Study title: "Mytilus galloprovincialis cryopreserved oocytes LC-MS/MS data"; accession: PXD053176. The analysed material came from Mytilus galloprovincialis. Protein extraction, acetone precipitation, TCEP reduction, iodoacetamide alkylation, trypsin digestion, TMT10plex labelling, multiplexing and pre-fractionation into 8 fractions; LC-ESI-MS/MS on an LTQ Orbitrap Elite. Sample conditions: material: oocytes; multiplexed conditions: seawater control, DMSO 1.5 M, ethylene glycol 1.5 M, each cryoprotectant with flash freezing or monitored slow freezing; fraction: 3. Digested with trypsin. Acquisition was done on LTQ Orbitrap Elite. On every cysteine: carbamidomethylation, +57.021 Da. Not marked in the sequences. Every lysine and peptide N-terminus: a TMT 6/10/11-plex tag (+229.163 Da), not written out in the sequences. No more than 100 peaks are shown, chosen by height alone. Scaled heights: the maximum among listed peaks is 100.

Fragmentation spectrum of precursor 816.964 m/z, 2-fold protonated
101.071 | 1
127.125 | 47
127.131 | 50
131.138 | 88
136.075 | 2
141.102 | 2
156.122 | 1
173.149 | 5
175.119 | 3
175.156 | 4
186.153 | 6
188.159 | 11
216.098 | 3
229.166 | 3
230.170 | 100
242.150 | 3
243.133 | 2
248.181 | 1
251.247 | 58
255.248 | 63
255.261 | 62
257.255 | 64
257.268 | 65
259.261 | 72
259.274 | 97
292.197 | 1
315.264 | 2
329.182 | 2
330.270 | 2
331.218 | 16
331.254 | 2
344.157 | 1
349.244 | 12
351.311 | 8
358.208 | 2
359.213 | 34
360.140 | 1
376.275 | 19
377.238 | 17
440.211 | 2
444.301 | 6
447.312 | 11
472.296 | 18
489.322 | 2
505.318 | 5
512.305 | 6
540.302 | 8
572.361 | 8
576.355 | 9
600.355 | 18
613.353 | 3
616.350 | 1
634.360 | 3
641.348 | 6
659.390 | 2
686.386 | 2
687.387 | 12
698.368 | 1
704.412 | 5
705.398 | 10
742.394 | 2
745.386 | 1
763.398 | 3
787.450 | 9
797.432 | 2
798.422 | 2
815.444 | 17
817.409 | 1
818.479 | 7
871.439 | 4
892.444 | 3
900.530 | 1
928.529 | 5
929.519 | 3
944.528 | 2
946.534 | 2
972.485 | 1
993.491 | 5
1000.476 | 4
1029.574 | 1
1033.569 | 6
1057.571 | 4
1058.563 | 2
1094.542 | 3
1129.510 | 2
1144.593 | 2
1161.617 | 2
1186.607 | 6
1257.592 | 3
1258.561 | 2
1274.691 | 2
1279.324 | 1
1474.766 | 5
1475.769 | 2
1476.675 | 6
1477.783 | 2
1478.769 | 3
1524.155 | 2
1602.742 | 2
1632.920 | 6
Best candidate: ELQSQIEEAK [high]
Calculated mass: 1631.9136 Da | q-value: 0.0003 | From protein: Dolichol-phosphate mannosyltransferase subunit 3 (MGAL_10B071572, A0A8B6CMF6) | Protein's organism: Mytilus galloprovincialis | Measured neutral mass: 1631.913 Da
Fragment assignments: immonium Q at 101.071 | reporter ion at 127.125 | reporter ion at 127.131 | reporter ion at 131.138 | tag ion at 230.170 | a1 at 331.218 | b1 at 359.213 | y1 at 376.275 | a2 at 444.301 | y2 at 447.312 | b2 at 472.296 | a3 at 572.361 | y3 at 576.355 | b3 at 600.355 | a4 at 659.390 | b4 at 687.387 | y4 at 705.398 | b5-H2O at 797.432 | b5-NH3 at 798.422 | a6 at 900.530 | b6 at 928.529 | y6-NH3 at 929.519 | y6 at 946.534 | a7 at 1029.574 | y7 at 1033.569 | b7 at 1057.571 | y8-NH3 at 1144.593 | b8 at 1186.607 | precursor at 1632.920